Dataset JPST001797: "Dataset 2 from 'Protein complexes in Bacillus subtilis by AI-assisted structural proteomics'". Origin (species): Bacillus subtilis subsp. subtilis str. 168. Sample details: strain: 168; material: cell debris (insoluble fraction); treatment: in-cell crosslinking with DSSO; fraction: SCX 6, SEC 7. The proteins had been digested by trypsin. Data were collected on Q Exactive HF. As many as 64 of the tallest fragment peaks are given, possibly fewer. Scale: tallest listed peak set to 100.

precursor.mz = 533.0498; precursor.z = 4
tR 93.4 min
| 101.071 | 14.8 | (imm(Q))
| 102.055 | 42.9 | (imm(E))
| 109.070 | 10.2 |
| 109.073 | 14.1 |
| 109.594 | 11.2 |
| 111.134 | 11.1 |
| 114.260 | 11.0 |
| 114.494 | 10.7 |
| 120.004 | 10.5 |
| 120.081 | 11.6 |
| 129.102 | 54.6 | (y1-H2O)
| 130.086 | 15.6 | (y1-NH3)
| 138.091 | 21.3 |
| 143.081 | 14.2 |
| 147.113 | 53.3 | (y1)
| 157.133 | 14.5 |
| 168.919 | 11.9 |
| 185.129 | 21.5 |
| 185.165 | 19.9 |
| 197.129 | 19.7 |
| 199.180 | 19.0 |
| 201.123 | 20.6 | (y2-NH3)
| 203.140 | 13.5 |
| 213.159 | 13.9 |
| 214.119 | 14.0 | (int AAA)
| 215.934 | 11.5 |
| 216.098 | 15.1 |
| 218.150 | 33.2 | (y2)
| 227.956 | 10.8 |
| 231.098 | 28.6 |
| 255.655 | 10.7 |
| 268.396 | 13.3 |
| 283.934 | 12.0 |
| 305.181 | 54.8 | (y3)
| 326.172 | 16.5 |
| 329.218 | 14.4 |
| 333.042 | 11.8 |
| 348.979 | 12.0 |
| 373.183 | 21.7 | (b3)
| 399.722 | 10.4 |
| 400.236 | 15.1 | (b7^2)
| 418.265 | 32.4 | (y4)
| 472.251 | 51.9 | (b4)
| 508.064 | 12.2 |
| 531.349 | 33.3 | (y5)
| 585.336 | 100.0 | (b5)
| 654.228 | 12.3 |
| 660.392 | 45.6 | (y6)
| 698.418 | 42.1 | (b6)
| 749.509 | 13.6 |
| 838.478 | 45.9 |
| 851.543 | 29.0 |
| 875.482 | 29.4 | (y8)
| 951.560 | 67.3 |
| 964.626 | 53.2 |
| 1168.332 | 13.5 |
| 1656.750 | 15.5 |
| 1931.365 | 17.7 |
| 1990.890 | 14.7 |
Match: RTDVLLTEAAALSQEILSAK, 0.99
Molecular formula: C92H161N25O32 | Calculated mass: 2128.1739 Da | Precursor error: -1.8 ppm | Intensity explained: 48% | Backbone bonds with an ion: 12 of 19 | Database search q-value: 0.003 | Protein's organism: Bacillus subtilis | Stretches of unproven order: R1-D3, E8-L12, S13-Q14